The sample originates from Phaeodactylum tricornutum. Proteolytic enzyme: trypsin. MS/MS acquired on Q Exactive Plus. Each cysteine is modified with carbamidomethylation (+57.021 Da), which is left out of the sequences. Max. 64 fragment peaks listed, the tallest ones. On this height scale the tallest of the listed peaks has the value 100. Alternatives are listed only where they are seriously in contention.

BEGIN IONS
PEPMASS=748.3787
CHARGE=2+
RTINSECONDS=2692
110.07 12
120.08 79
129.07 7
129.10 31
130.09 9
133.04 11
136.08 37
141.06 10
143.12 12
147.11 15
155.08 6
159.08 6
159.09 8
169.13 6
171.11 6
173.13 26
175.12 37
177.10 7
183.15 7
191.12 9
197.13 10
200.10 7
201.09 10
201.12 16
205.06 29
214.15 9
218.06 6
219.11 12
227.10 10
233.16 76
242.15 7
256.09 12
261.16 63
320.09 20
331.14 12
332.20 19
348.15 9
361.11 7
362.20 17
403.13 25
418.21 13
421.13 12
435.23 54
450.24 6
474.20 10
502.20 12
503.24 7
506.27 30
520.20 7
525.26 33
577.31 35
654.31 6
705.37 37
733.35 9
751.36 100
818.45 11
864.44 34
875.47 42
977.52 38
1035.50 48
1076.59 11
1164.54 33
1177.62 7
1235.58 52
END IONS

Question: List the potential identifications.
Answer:
- IFAECGLQAAPYR | 90%

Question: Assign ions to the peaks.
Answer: y1+ +R at 175.12; y3+ +PY at 435.23; y4+ +A at 506.27; y5+ +A at 577.31; y6+ +Q at 705.37; y7+ +L at 818.45; y8+ +G at 875.47; y9+ +C at 1035.50; y10+ +E at 1164.54; y11+ +A at 1235.58; b2+ +IF at 261.16; b3+ +A at 332.20; y3-NH3+ at 418.21; a2+ at 233.16; int GL-CO at 143.12; int GL at 171.11; int FA-CO at 191.12; int QA at 200.10; int AE at 201.09; int LQ-CO at 214.15; int CG at 218.06; int FA at 219.11; int LQ at 242.15; int CGL at 331.14; int FAE at 348.15; int AEC at 361.11; Imm-F at 120.08; Imm-C(cam) at 133.04; Imm-Y at 136.08

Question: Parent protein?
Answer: aspartate transaminase (AAT_1, B7G9Y7), residues 166 to 178.

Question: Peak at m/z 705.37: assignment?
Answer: Peak m/z 705.37 -> y6+: the last 6 residues (QAAPYR), charge 1+.